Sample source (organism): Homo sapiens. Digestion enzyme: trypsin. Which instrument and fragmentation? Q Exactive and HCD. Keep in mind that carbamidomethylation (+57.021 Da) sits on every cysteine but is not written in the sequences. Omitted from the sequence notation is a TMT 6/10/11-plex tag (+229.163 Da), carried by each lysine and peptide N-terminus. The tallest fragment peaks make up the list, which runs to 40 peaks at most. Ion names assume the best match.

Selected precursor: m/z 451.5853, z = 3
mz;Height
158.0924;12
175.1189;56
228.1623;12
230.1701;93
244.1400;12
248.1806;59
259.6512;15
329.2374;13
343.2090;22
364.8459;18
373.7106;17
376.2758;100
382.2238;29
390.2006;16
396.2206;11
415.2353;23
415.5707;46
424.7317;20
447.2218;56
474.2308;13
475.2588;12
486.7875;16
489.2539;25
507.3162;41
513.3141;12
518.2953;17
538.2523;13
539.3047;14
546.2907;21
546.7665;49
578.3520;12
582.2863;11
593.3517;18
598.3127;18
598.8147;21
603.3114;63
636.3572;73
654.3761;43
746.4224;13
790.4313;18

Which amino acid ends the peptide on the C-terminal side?
Arginine [R].

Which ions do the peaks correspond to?
y1-NH3: 158.0924
y1: 175.1189
cleaved tag: 230.1701
y3: 343.2090
b1: 390.2006
b2: 447.2218
a3: 518.2953
y5-NH3: 539.3047
b3: 546.2907
b4: 603.3114
y6-NH3: 636.3572
y8-NH3: 790.4313

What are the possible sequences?
CGVGPPGRAPR - high

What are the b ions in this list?
b1, b2, b3 and b4.

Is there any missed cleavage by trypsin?
No cut occurred after R8, so the count is 1.

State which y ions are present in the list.
y1 and y3.

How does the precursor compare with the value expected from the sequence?
The calculated m/z equals 451.5855; accordingly, the error equals -0.4 ppm.